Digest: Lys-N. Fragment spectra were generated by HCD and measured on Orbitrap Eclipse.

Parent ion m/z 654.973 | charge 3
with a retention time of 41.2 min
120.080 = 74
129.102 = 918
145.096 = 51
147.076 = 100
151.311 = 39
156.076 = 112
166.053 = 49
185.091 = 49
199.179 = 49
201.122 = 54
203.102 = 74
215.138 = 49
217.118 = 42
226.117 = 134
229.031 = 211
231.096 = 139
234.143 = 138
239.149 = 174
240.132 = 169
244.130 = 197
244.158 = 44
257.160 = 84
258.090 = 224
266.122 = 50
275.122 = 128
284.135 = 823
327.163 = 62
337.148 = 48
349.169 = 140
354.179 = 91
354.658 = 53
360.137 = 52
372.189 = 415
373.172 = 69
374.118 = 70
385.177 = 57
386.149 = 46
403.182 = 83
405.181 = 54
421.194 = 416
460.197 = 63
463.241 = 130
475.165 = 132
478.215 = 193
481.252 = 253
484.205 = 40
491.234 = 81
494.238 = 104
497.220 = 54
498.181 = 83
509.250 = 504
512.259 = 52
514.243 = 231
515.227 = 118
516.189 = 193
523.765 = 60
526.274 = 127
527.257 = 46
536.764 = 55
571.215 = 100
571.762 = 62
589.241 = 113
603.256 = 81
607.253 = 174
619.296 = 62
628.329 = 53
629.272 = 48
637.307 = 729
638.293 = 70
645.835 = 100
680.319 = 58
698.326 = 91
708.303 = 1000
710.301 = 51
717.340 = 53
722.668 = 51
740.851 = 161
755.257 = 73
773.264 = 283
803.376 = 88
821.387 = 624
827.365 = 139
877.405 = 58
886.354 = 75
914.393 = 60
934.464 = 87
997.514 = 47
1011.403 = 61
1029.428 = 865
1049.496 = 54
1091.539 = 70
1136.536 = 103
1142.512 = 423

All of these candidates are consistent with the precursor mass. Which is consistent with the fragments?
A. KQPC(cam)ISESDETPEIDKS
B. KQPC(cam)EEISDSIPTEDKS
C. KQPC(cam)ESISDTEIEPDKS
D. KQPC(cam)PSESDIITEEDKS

Candidate D: KQPC(cam)PSESDIITEEDKS. Matching the b and y ions to the spectrum gives 4 for A, 5 for B, 4 for C and 19 for D.

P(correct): 99%
Fragment matches: b2-H2O++ at 120.080; y2-NH3 at 217.118; y4-NH3++ at 231.096; y2 at 234.143; b2-H2O at 239.149; b2-NH3 at 240.132; b2 at 257.160; y3 at 349.169; y6++ at 354.658; TEE internal at 360.137; EDK internal at 373.172; EED internal at 374.118; QPC(cam) internal at 386.149; b7-H2O++ at 405.181; y4-H2O at 460.197; TEED internal at 475.165; y4 at 478.215; b4-NH3 at 497.220; b4 at 514.243; b9++ at 515.227; PSESD internal at 516.189; PC(cam)PSE internal at 571.215; b10++ at 571.762; y5-H2O at 589.241; y5 at 607.253; b11-H2O++ at 619.296; PSESDI internal at 629.272; b6-H2O at 680.319; b6 at 698.326; y6 at 708.303; y7-H2O at 803.376; y7 at 821.387; b7 at 827.365; b8 at 914.393; y8 at 934.464; b9-H2O at 1011.403; b9 at 1029.428; y9 at 1049.496; y10 at 1136.536; b10 at 1142.512